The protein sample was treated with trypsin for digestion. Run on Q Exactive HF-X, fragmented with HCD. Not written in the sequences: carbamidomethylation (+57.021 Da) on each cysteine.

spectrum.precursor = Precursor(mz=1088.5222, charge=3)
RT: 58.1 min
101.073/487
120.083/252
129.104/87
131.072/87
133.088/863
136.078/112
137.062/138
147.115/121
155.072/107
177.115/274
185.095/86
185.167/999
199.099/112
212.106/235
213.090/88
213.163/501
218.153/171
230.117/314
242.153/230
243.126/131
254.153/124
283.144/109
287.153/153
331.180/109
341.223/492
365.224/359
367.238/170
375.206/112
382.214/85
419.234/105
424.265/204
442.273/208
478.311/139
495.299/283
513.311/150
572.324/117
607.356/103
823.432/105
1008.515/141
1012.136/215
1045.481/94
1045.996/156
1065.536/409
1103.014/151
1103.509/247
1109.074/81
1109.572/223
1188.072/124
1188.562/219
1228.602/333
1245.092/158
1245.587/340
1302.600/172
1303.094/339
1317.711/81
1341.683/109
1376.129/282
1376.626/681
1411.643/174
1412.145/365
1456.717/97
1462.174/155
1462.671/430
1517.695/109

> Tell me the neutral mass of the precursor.
(m/z − 1.00728) × 3 = 3262.545 Da.

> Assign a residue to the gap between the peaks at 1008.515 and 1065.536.
The gap amounts to 57.021; the matching residue is glycine (G) at residue mass 57.021.

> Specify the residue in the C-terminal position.
K = lysine.

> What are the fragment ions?
- 147.115: y1
- 218.153: y2
- 365.224: y3
- 478.311: y4
- 607.356: y5
- 823.432: y7
- 1008.515: y10
- 1065.536: y11
- 1228.602: y12
- 1341.683: y13
- 1456.717: y14
- 1103.014: y20++
- 1188.072: y22++
- 1245.092: y23++
- 1302.600: y24++
- 1376.129: y25++
- 1411.643: y26++
- 1462.174: y27++
- 213.163: b2
- 341.223: b3
- 442.273: b4
- 513.311: b5
- 129.104: y1-H2O
- 1517.695: y28-NH3++
- 424.265: b4-H2O
- 495.299: b5-H2O
- 185.167: a2
- 212.106: QT-H2O internal
- 230.117: QT internal
- 242.153: IQ internal
- 101.073: imm Q
- 120.083: imm F
- 136.078: imm Y
- 1103.509: y20++ M+1
- 1245.587: y23++ M+1
- 1303.094: y24++ M+1
- 1376.626: y25++ M+1
- 1412.145: y26++ M+1
- 1462.671: y27++ M+1

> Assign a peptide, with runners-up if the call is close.
VIQTAFDNGIDFYDHADIYGGGASEEIFAK
Assignment confidence: 99%
Competing matches: n/a

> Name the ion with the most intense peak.
Ion: a2. m/z: 185.167. Corresponds to the first 2 residues (VI), charge 1+, minus CO.